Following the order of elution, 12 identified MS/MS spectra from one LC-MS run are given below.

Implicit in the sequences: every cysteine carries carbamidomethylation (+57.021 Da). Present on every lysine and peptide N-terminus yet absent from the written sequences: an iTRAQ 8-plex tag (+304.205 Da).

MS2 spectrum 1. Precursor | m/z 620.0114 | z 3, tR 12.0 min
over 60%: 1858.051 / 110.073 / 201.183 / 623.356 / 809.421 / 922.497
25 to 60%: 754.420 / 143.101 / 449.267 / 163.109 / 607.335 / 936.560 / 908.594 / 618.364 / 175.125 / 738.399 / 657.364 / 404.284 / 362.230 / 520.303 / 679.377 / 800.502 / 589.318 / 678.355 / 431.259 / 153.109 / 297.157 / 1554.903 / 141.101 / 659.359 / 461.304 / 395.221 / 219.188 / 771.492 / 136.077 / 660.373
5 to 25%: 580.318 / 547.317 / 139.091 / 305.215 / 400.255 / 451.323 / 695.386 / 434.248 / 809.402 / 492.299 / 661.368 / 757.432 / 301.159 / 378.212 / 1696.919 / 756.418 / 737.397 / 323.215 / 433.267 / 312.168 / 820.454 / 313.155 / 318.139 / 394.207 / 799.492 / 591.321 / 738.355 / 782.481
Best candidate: VRPAAHLADATYIR (fairly high, 90%)
Formula: C76[13C]7H136N25[15N]O22
Backbone bonds with an ion: 5 of 13
Source protein: Tyrosinase copper-binding domain-containing protein (Ahy_B10g101017, A0A444WYG1)
Location: 39-52
Organism: Arachis hypogaea
Measured neutral mass: 1857.012 Da
Marked peaks: 110.073 immonium H, 136.077 immonium Y, 305.215 tag ion, 400.255 b5^2+, 404.284 b1, 434.248 y3-NH3, 618.364 b9^2+, 623.356 y5, 695.386 b11-H2O^2+, 782.481 b5-NH3, 809.421 y7, 922.497 y8, 936.560 b6
Likely also present: GSASAAAQQQKPPAQLPSKPVPPSQAVR (6+, m/z 619.01): 449.267 b2, 520.303 b3, 607.335 b4, 754.420 y7, 820.454 b7

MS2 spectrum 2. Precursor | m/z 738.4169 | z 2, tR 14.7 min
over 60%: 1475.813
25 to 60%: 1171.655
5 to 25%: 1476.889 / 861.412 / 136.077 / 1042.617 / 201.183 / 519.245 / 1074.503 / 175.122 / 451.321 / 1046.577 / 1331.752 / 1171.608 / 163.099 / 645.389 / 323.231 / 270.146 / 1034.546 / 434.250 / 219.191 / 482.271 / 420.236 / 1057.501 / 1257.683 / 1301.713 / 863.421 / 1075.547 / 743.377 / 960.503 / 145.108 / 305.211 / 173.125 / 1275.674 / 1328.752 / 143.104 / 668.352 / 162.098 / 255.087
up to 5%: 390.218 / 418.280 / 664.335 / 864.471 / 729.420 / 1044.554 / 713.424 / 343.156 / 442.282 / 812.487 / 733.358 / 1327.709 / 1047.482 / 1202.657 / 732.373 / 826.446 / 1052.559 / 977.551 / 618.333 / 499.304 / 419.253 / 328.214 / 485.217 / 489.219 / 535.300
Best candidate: EETVTLGPAVR (fairly high, 90%)
Formula: C57[13C]7H110N17[15N]O21
Backbone bonds with an ion: 8 of 10
Measured neutral mass: 1474.819 Da
Marked peaks: 175.122 y1, 305.211 tag ion, 434.250 b1, 442.282 y4, 482.271 y5-NH3, 499.304 y5, 535.300 a2, 664.335 b3, 713.424 y7, 729.420 p-H2O^2+, 812.487 y8, 864.471 b5, 977.551 b6, 1202.657 b9, 1301.713 b10

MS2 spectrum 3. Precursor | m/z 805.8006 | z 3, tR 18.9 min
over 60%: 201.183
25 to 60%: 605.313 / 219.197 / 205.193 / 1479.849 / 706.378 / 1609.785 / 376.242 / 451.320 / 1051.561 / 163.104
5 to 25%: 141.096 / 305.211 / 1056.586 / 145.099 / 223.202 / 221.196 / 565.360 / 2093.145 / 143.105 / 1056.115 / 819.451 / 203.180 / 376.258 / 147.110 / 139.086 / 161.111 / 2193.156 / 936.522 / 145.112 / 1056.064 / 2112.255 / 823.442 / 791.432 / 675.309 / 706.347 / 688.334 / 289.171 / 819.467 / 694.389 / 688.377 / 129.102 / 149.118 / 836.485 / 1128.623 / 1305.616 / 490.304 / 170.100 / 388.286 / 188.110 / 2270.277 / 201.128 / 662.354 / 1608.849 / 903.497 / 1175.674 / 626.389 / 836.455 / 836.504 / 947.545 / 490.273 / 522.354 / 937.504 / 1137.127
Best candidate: ANDTIKLDLEENK (high, 99%)
Formula: C84[13C]21H179N26[15N]3O34
Backbone bonds with an ion: 10 of 12
Measured neutral mass: 2414.380 Da
Marked peaks: 305.211 tag ion, 376.242 b1, 451.320 y1, 565.360 y2, 605.313 b3, 626.389 b6^2+, 706.378 b4, 819.451 b5, 823.442 y4, 936.522 y5, 1051.561 y6, 1479.849 b8

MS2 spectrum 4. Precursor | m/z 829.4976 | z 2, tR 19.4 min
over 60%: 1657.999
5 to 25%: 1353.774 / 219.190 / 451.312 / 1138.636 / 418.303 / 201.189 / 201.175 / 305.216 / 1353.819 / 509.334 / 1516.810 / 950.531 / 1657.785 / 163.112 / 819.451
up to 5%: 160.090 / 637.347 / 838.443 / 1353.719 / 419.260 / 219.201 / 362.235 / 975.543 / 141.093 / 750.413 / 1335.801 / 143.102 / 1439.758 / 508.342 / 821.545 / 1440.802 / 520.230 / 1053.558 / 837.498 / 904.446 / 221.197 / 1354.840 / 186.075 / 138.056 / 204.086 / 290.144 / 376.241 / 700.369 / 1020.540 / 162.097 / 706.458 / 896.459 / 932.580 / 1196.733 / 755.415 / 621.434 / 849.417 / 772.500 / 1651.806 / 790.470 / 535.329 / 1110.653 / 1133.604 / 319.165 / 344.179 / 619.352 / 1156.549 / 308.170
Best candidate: GTSSLSLSLGK (fairly high, 90%)
Formula: C58[13C]14H128N18[15N]2O23
Backbone bonds with an ion: 7 of 10
Measured neutral mass: 1656.981 Da
Marked peaks: 305.216 tag ion, 362.235 b1, 451.312 y1, 508.342 y2, 621.434 y3, 637.347 b4, 819.451 b6-H2O, 821.545 y5, 950.531 b7, 1657.999 p

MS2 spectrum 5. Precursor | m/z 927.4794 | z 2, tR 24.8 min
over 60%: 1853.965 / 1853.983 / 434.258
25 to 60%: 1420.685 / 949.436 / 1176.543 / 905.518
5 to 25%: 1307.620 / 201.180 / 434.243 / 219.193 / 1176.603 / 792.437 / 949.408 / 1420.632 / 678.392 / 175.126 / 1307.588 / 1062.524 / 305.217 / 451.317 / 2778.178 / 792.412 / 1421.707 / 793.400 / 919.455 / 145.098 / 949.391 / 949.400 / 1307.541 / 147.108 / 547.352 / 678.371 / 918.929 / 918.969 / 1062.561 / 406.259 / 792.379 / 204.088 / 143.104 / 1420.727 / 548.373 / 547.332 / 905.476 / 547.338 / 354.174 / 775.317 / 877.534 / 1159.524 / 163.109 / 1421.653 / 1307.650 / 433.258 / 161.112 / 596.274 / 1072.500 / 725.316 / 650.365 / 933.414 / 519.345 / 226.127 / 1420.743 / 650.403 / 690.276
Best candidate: ELMNLPQQCNFR (fairly high, 90%)
Formula: C72[13C]7H128N23[15N]O23S2
Backbone bonds with an ion: 5 of 11
Measured neutral mass: 1852.944 Da
Marked peaks: 406.259 a1, 434.258 b1, 519.345 a2, 547.338 b2, 678.371 b3, 775.317 PQQCNF internal, 792.412 b4, 905.518 b5, 918.969 p-NH3^2+, 949.436 y7, 1062.524 y8, 1159.524 y9-NH3, 1176.543 y9, 1307.588 y10, 1420.685 y11

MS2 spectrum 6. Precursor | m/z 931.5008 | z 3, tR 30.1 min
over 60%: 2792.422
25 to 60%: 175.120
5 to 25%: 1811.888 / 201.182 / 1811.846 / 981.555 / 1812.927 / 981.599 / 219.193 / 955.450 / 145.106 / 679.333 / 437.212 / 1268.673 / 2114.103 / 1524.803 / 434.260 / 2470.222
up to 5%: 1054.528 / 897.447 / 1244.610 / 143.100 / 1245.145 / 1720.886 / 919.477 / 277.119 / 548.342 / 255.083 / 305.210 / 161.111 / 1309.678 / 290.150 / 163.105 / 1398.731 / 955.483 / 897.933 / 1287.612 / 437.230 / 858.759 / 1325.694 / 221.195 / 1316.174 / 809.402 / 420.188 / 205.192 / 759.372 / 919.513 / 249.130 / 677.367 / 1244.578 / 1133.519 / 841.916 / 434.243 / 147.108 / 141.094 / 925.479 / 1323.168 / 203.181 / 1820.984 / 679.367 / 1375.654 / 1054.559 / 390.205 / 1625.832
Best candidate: EKDEREETLVFEIEFDR (high, 99%)
Formula: C109[13C]14H194N30[15N]2O41
Backbone bonds with an ion: 11 of 16
Source protein: Tyrosinase copper-binding domain-containing protein (Ahy_B03g063269, A0A444ZWU6)
Location: 464-480
Organism: Arachis hypogaea
Measured neutral mass: 2791.481 Da
Marked peaks: 175.120 y1, 290.150 y2, 390.205 FEI internal, 420.188 y3-NH3, 434.260 b1, 437.212 y3, 679.333 y5, 841.916 y13^2+, 897.447 y14-H2O^2+, 897.933 y14-NH3^2+, 919.513 b10^2+, 925.479 p-H2O^3+, 955.450 y7, 981.599 b3, 1054.528 y8, 1268.673 y10, 1309.678 b16^2+, 1524.803 b7, 1625.832 b8, 1811.888 y14, 1820.984 b10-NH3, 2114.103 b12

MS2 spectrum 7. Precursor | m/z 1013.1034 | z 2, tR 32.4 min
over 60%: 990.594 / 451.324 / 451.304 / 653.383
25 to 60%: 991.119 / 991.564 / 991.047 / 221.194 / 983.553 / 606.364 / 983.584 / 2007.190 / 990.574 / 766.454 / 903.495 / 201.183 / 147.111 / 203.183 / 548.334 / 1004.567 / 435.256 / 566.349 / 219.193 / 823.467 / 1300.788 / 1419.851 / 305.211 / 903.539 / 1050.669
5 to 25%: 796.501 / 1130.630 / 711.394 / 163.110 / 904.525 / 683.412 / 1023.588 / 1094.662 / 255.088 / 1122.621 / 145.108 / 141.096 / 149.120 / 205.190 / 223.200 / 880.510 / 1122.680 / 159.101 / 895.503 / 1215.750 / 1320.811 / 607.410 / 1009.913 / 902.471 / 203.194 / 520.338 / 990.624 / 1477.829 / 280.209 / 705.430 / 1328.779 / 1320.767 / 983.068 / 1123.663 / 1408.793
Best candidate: GLMVGVELVTDRK (fairly high, 90%)
Formula: C75[13C]14H157N23[15N]2O25S
Backbone bonds with an ion: 5 of 12
Measured neutral mass: 2024.192 Da
Marked peaks: 305.211 tag ion, 451.324 y1, 606.364 b3, 607.410 y2, 705.430 b4, 990.574 b7, 1320.767 y9, 1419.851 y10

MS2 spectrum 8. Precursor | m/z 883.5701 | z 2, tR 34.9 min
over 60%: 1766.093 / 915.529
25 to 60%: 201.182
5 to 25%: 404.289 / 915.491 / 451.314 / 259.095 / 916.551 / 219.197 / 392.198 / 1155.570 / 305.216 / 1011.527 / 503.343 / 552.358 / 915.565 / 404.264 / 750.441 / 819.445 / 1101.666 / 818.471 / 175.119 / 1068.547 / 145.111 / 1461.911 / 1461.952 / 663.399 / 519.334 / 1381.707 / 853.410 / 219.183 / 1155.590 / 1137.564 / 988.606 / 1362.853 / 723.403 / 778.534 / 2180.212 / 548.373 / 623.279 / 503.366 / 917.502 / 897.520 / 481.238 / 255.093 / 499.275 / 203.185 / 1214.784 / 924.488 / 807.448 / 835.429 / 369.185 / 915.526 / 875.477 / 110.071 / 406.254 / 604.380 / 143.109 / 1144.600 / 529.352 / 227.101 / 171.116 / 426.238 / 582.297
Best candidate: VVTVDGILLTK (fairly high, 90%)
Formula: C67[13C]14H144N18[15N]2O22
Backbone bonds with an ion: 6 of 10
Source protein: Structural maintenance of chromosomes protein (Ahy_B02g058606, A0A445AEY8)
Location: 656-666
Organism: Arachis hypogaea
Measured neutral mass: 1765.126 Da
Marked peaks: 451.314 y1, 503.343 b2, 552.358 y2, 778.534 y4, 988.606 b7, 1101.666 b8, 1214.784 b9, 1362.853 y10

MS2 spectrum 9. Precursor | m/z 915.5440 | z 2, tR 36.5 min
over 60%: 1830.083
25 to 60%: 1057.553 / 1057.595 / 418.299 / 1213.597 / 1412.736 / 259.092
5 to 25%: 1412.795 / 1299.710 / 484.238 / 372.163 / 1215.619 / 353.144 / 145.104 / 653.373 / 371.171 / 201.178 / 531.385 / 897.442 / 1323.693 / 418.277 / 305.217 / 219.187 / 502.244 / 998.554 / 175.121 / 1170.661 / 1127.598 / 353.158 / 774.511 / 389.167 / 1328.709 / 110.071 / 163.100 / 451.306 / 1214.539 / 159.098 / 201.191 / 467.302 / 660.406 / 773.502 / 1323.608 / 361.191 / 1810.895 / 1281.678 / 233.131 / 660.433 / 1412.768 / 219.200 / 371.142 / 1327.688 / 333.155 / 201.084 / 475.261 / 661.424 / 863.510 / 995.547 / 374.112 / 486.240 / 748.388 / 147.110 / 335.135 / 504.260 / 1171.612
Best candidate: IIEIPSVSGENLVR (fairly high, 90%)
Formula: C74[13C]7H140N21[15N]O25
Backbone bonds with an ion: 5 of 13
Measured neutral mass: 1829.073 Da
Marked peaks: 175.121 y1, 305.217 tag ion, 418.299 b1, 531.385 b2, 660.433 b3, 773.502 b4, 1057.553 y10, 1170.661 y11, 1281.678 y12-H2O, 1299.710 y12, 1412.768 y13, 1830.083 p

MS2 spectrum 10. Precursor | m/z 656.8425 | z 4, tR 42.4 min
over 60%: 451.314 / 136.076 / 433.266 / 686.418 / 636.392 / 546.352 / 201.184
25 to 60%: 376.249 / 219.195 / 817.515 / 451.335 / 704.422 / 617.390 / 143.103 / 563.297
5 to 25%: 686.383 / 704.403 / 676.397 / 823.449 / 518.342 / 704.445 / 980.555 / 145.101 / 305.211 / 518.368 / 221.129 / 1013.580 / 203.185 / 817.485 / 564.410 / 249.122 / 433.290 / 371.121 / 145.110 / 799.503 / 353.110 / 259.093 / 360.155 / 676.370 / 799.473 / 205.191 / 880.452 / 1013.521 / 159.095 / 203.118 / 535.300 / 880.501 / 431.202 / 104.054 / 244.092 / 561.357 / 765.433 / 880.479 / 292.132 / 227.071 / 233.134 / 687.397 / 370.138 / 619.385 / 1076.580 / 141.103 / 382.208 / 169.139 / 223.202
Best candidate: AGLASLYQDGSMLTFEGQK (high, 99%)
Formula: C102[13C]14H186N28[15N]2O36S
Backbone bonds with an ion: 10 of 18
Source protein: histidine kinase (Ahy_A03g010155, A0A445DLE0)
Location: 1275-1293
Organism: Arachis hypogaea
Measured neutral mass: 2623.341 Da
Marked peaks: 104.054 immonium M, 136.076 immonium Y, 221.129 TF-CO internal, 244.092 QD internal, 249.122 TF internal, 305.211 tag ion, 376.249 b1, 433.266 b2, 451.314 y1, 518.368 a3, 546.352 b3, 617.390 b4, 636.392 y3, 686.418 b5-H2O, 704.422 b5, 765.433 y4, 799.503 b6-H2O, 817.515 b6, 980.555 b7

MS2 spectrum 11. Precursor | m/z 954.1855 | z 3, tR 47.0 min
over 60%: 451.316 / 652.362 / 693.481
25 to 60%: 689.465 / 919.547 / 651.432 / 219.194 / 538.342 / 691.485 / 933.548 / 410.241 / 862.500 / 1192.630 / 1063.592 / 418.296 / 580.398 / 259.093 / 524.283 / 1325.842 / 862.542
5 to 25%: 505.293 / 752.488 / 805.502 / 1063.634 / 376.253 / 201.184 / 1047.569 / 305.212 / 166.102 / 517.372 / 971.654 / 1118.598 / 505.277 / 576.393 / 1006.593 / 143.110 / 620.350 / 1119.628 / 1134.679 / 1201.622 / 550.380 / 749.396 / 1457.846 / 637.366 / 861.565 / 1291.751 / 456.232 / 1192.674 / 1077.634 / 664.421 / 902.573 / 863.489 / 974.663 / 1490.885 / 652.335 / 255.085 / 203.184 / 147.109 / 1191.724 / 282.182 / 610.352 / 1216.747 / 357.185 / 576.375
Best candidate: AEFPLANATMDGFGGPDLTISK (high, 99%)
Formula: C114[13C]14H202N30[15N]2O39S
Backbone bonds with an ion: 13 of 21
Measured neutral mass: 2859.535 Da
Marked peaks: 282.182 PLA internal, 305.212 tag ion, 376.253 b1, 451.316 y1, 505.293 b2, 538.342 y2, 651.432 y3, 652.362 b3, 752.488 y4, 862.500 b5, 933.548 b6, 1047.569 b7, 1077.634 y7, 1118.598 b8, 1134.679 y8

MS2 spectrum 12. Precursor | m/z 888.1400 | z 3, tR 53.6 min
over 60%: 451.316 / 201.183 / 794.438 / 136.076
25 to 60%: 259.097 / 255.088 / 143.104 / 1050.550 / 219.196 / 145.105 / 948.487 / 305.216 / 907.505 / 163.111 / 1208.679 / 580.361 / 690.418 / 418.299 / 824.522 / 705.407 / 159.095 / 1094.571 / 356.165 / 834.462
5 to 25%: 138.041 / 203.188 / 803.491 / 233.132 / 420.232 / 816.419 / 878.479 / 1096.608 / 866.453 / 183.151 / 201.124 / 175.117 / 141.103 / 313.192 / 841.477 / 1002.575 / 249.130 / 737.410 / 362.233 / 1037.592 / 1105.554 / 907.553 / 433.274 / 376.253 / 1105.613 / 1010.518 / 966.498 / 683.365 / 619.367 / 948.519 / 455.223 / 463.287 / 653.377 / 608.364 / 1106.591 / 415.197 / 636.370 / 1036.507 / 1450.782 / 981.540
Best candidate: GVFEGLESLVDVGGGTGTMTK (fairly high, 90%)
Formula: C102[13C]14H192N28[15N]2O38S
Backbone bonds with an ion: 8 of 20
Measured neutral mass: 2661.398 Da
Marked peaks: 362.233 b1, 451.316 y1, 608.364 b3, 737.410 b4, 794.438 b5, 841.477 y5, 907.505 b6, 981.540 y7-H2O, 1450.782 b11

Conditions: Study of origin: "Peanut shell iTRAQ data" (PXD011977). Sampled organism(s): Arachis hypogaea. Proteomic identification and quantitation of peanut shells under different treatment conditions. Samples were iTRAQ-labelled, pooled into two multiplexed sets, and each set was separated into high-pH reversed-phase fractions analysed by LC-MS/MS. Sample details: run type: fraction series; material: shell; extract: high-pH reversed-phase peptide fraction; itraq channels: mixed treatment conditions. The proteins had been digested by trypsin. Acquired on TripleTOF 5600.